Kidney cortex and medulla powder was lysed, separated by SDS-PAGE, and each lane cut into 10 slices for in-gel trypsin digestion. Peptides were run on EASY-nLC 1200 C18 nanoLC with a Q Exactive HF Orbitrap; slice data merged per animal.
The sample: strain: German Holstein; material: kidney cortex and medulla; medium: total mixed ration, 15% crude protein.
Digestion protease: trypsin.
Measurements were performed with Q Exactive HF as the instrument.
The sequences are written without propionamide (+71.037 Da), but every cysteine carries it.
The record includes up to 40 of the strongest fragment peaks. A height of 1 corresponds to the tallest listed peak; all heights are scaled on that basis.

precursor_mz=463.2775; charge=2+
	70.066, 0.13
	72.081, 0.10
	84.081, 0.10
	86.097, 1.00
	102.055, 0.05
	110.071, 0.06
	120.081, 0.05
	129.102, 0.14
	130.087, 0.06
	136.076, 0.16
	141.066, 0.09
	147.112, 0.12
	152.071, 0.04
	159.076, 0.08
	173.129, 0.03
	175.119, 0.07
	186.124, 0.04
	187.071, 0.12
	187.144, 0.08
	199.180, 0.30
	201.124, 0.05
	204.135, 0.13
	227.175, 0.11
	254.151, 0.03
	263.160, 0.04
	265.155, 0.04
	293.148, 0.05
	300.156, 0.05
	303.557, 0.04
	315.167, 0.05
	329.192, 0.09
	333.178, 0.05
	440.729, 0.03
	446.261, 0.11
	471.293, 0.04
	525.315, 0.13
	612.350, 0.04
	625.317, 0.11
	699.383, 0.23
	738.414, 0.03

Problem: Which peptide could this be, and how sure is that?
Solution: LLSSPVPGR
Probability: 99%

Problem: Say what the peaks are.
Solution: 70.07 = Imm-P | 72.08 = Imm-V | 86.10 = Imm-L/I | 173.13 = internal LS-CO | 175.12 = y1 | 199.18 = a2 | 201.12 = internal LS | 227.18 = b2 | 254.15 = internal VPG | 263.16 = y5 2+ | 329.19 = y3 | 525.32 = y5 | 612.35 = y6 | 699.38 = y7

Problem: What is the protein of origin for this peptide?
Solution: Integrin beta-2 (ITGB2, P32592), residues 652 to 660.